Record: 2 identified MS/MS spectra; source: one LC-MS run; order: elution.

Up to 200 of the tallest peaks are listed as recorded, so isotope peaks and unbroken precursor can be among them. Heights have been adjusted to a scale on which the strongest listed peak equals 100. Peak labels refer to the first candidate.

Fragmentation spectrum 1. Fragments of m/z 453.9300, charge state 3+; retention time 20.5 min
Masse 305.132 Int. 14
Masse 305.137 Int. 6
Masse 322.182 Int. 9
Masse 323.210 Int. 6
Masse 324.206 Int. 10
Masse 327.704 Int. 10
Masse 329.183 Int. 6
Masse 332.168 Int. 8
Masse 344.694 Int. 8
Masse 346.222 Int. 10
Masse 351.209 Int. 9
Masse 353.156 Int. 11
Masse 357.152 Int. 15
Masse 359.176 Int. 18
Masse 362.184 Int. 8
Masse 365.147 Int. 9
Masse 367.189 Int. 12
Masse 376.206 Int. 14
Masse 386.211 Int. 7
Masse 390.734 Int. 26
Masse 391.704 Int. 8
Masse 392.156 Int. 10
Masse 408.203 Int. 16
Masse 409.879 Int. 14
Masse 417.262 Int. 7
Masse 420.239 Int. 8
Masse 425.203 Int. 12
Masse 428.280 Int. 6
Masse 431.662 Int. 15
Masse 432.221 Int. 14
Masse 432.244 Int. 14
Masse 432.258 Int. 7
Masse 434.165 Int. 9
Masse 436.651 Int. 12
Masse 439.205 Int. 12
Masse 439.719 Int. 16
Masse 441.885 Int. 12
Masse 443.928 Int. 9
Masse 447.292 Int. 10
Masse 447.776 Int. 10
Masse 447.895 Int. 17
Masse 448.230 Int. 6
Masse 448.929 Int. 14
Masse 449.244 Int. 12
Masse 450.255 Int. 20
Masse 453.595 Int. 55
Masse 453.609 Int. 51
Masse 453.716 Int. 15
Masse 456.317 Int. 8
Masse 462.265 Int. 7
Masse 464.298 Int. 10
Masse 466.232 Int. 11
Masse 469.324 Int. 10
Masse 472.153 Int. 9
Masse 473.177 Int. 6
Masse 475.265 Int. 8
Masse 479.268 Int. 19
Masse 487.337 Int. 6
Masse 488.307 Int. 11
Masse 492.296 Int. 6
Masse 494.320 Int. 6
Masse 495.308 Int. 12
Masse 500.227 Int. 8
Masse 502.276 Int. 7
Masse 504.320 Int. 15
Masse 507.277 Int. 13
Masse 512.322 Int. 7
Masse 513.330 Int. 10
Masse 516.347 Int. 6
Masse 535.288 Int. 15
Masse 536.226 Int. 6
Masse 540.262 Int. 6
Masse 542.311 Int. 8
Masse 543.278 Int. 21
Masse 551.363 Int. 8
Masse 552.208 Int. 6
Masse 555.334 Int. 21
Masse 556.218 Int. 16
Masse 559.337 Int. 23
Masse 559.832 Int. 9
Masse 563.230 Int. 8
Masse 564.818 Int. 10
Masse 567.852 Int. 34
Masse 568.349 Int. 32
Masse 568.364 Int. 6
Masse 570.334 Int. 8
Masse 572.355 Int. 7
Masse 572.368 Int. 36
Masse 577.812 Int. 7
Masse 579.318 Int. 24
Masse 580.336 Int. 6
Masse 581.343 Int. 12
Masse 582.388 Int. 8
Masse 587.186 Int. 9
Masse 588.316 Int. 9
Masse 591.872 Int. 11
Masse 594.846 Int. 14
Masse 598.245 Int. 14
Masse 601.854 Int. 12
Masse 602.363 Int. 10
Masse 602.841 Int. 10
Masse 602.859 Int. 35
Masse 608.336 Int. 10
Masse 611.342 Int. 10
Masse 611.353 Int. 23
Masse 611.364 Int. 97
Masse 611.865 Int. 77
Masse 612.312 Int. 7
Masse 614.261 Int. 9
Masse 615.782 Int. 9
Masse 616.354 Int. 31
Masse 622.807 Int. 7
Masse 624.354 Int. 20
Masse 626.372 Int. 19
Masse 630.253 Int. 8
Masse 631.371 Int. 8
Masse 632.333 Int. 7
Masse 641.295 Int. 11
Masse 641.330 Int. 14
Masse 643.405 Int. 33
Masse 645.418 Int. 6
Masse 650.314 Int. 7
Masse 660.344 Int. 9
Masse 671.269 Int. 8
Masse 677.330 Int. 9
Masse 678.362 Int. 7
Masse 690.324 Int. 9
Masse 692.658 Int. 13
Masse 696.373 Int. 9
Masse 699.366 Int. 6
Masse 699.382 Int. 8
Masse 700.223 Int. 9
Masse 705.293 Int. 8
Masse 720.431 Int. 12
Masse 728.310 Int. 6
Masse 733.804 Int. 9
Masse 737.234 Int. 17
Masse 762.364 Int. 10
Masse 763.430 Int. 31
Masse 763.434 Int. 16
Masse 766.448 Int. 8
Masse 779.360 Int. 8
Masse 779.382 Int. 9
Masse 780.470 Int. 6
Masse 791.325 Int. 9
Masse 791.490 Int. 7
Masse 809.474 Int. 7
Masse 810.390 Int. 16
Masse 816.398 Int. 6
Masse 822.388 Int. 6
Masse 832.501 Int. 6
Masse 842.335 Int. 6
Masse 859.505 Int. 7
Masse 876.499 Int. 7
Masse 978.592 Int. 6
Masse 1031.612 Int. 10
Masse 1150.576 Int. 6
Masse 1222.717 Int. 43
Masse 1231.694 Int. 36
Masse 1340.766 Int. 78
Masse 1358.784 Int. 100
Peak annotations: 572.368 = y5; 643.405 = y6; 780.470 = y7; 390.734 = y7++; 567.852 = y10++; 611.364 = y11++; 353.156 = b3; 466.232 = b4; 579.318 = b5; 555.334 = y5-NH3; 626.372 = y6-NH3; 763.434 = y7-NH3; 495.308 = y9-NH3++; 559.337 = y10-NH3++; 602.363 = y11-H2O++; 602.841 = y11-NH3++; 699.366 = b6-NH3; 449.244 = b9-H2O++; 453.595 = p+++; 1358.784 = p; 329.183 = internal SQL; 492.296 = internal QLLH; 568.349 = y10++ 13C; 602.859 = y11-H2O++ 13C; 611.865 = y11++ 13C
Top candidate: HSQLLHAGAIRR as its M+1 isotope
Chance of being right: 0.99
Other possibilities: -

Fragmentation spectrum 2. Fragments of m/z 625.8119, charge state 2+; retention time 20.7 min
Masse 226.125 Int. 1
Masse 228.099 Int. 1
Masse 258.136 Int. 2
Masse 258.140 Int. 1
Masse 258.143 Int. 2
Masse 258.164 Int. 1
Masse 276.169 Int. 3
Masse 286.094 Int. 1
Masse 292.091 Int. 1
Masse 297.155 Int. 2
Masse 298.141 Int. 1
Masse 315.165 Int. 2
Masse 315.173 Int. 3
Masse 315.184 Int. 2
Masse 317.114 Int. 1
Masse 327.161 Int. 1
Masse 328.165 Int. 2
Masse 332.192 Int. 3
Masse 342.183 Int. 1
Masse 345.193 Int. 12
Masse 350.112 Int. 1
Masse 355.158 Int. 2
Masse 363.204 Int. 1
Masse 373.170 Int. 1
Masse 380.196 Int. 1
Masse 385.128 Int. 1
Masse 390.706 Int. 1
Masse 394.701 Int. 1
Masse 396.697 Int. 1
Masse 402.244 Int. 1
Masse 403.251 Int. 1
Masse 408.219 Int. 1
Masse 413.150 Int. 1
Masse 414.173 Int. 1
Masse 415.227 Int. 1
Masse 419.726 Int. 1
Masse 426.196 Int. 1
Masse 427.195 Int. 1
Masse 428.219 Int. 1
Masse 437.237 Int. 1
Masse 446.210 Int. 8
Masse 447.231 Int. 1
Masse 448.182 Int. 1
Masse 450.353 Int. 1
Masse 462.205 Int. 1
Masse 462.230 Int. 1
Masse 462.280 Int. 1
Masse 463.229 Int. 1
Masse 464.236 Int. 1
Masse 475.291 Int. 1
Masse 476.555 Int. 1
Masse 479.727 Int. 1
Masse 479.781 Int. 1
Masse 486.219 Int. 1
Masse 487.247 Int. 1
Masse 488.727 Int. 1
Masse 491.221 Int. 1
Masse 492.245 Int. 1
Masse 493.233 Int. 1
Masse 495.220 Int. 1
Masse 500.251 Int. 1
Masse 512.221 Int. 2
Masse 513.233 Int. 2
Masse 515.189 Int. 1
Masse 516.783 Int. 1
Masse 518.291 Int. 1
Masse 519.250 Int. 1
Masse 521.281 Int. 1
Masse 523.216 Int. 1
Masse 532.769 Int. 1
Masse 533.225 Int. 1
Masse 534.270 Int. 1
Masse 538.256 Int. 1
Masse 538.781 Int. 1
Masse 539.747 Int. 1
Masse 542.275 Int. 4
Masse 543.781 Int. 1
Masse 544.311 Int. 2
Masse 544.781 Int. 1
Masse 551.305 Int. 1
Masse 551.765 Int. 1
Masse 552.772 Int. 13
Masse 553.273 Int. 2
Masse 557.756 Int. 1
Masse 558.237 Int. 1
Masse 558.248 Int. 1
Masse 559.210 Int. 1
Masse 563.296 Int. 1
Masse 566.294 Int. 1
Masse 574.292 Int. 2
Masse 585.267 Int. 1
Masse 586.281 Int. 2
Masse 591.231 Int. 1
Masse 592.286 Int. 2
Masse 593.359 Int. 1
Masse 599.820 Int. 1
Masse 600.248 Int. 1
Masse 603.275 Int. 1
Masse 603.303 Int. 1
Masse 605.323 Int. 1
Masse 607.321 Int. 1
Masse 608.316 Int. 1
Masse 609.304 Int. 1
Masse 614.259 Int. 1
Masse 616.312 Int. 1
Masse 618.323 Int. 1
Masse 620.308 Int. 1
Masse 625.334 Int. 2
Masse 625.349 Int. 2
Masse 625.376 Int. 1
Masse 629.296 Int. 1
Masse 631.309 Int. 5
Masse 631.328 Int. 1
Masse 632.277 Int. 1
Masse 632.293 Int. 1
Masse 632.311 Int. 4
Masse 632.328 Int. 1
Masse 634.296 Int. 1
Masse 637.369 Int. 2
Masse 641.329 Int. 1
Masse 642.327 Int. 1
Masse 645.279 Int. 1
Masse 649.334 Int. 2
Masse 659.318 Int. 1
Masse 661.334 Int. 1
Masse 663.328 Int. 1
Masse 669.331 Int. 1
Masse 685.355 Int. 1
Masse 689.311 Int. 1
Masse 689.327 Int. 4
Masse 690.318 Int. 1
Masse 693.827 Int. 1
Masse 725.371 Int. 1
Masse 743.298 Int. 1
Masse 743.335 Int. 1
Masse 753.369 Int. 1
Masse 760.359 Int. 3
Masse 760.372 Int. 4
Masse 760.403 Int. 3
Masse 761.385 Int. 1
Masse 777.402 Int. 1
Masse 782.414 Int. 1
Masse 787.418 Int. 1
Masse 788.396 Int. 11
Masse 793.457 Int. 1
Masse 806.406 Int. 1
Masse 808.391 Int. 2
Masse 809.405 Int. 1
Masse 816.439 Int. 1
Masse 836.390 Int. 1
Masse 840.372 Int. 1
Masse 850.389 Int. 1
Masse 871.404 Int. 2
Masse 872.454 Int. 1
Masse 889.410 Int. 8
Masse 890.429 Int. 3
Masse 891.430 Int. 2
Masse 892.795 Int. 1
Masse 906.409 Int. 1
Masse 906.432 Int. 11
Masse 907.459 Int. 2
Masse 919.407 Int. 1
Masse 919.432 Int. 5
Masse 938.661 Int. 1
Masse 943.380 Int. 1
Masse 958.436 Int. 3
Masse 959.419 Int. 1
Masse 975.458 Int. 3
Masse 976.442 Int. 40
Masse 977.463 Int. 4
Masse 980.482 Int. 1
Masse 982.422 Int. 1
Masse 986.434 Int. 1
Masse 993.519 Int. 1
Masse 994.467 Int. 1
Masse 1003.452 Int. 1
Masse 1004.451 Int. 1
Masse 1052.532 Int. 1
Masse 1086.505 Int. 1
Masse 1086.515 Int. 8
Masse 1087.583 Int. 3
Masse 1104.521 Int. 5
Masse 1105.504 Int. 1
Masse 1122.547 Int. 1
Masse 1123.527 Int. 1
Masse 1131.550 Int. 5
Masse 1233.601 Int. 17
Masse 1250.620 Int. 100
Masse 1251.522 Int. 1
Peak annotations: 332.192 = y3; 463.229 = y4; 649.334 = y6; 777.402 = y7; 906.432 = y8; 975.458 = y9; 276.169 = b2; 345.193 = b3; 689.327 = b6; 788.396 = b7; 394.701 = b7++; 919.432 = b8; 976.442 = b9; 488.727 = b9++; 1104.521 = b10; 258.143 = y2-NH3; 315.165 = y3-NH3; 446.210 = y4-NH3; 631.328 = y6-H2O; 760.372 = y7-NH3; 380.196 = y7-H2O++; 889.410 = y8-NH3; 258.164 = b2-H2O; 328.165 = b3-NH3; 585.267 = b5-NH3; 958.436 = b9-H2O; 959.419 = b9-NH3; 479.727 = b9-H2O++; 1086.515 = b10-H2O; 661.334 = a6; 760.403 = a7; 1250.620 = p
Top candidate: FKS(-h2o)EQSVMGQK
Chance of being right: 0.85
Other possibilities: -

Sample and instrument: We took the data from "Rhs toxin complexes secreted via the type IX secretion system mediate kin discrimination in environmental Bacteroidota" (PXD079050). The sample comes from Chryseobacterium nematophagum. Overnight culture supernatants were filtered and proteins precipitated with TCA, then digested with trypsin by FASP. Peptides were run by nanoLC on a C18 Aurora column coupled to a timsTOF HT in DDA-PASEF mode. Recorded for this sample: material: culture supernatant (secreted proteins); time: overnight culture; extract: TCA precipitation. Proteins were cut into peptides with trypsin. Spectra from timsTOF HT.